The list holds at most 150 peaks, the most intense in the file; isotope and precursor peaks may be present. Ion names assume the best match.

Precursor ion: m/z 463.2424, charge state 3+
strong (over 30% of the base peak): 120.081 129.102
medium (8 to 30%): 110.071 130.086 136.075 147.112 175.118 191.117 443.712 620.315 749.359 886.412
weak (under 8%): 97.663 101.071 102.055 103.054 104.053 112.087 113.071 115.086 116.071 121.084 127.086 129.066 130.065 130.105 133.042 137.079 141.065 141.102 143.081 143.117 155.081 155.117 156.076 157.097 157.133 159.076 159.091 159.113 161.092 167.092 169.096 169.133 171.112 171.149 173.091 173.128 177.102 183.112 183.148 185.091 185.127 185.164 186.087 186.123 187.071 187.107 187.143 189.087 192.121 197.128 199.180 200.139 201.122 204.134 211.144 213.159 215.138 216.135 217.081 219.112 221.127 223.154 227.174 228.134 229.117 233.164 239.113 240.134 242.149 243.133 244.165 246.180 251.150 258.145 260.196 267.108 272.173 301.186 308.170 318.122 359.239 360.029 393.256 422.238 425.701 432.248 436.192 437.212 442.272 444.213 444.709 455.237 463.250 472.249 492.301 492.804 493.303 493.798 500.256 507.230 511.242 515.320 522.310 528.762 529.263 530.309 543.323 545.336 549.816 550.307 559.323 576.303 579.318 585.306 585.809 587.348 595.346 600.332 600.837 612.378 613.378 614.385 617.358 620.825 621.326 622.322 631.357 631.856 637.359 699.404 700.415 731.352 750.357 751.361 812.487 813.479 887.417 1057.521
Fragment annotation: immonium F = 120.081 | immonium H = 110.071 | a2 = 191.117 | y6 = 749.359 | y7^2+ = 443.712 | y5 = 620.315 | y1 = 175.118 | y7 = 886.412 | y10^2+ = 585.306 | immonium E = 102.055 | b2 = 219.112 | y4 = 507.230 | y6 isotope = 750.357 | immonium F isotope = 121.084 | y7^2+ isotope = 444.213 | immonium R-NH3 = 112.087 | int ALG = 242.149 | y10^2+ isotope = 585.809 | y9^2+ = 528.762 | y11^2+ = 620.825 | int GLH = 308.170 | y7 isotope = 887.417 | int GLHE = 437.212 | y3 = 436.192 | y8^2+ = 500.256 | y6 2nd isotope = 751.361 | y10-H2O^2+ = 576.303 | y9^2+ isotope = 529.263 | y6-H2O = 731.352 | immonium C(cam) = 133.042 | y2-NH3 = 318.122 | a2 isotope = 192.121
Peptide: FALGLHELATC[Carbamidomethyl]R, probability 99%
Mods: carbamidomethylation on C11; Chemical formula: C61H98N18O17S; Theoretical neutral mass: 1386.7078 Da; Mass error: -1.8 ppm; Explained intensity: 41%; Backbone bonds with an ion: 10 of 11; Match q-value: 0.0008; Observed mass: 1386.705 Da; Stretches of unproven order: T10-C11

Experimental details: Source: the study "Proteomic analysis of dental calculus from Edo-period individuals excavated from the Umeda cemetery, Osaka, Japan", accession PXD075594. Palaeoproteomic analysis of dental calculus from premodern commoners buried in an urban cemetery, used to identify dietary proteins and assess the accessibility of food items. Calculus from each individual was extracted separately, and EDTA and pellet fractions were analysed by LC-MS/MS alongside bone collagen stable isotope analysis. Conditions of this sample: organism: Homo sapiens; material: dental calculus (archaeological). Digestion enzyme: trypsin. The instrument was Q Exactive Plus, and the fragmentation method was HCD.